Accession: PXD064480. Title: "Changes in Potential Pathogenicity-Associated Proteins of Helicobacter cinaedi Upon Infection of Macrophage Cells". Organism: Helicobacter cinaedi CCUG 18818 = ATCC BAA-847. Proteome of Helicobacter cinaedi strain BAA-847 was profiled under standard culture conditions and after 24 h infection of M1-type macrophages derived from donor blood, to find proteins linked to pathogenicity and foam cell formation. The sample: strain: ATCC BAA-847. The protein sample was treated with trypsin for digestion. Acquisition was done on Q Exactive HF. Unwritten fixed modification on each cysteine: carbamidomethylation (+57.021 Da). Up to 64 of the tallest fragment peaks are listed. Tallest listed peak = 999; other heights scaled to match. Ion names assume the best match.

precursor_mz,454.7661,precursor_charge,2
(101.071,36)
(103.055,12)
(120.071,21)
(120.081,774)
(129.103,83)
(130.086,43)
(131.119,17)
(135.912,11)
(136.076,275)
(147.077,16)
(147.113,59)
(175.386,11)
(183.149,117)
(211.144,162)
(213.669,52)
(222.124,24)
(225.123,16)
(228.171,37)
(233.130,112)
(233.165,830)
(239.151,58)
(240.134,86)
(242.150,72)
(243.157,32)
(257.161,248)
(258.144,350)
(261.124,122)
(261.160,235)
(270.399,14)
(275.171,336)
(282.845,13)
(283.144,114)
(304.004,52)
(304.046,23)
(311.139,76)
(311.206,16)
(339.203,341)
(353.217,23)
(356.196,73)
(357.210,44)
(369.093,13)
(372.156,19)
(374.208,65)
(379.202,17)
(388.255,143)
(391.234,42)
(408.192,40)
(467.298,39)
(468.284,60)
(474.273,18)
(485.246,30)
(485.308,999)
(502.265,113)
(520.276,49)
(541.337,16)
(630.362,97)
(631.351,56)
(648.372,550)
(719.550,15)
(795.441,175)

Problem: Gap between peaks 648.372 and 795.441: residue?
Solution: The gap comes to 147.069. The residue that fits is phenylalanine (F), residue mass 147.068.

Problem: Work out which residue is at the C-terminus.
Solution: Lysine (K).

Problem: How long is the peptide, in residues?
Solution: 7 residues long.

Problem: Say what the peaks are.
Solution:
y_1: 147.11
y_2: 275.17
y_3: 388.26
y_4: 485.31
y_4 2+: 243.16
y_5: 648.37
y_6: 795.44
b_2: 261.16
y_1-H2O: 129.10
y_1-NH3: 130.09
y_2-H2O: 257.16
y_2-NH3: 258.14
y_4-H2O: 467.30
y_4-NH3: 468.28
y_5-NH3: 631.35
a_2: 233.17
internal PL-CO: 183.15
internal PL: 211.14
internal YP-CO: 233.13
internal LQ: 242.15
internal YP: 261.12
internal FY-CO: 283.14
internal FY: 311.14
internal PLQ: 339.20
internal YPL: 374.21
internal FYP: 408.19
internal YPLQ: 502.27
immonium Q: 101.07
immonium F: 120.08
immonium Y: 136.08

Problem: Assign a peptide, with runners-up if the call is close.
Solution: IFYPLQK (very strong, 99%)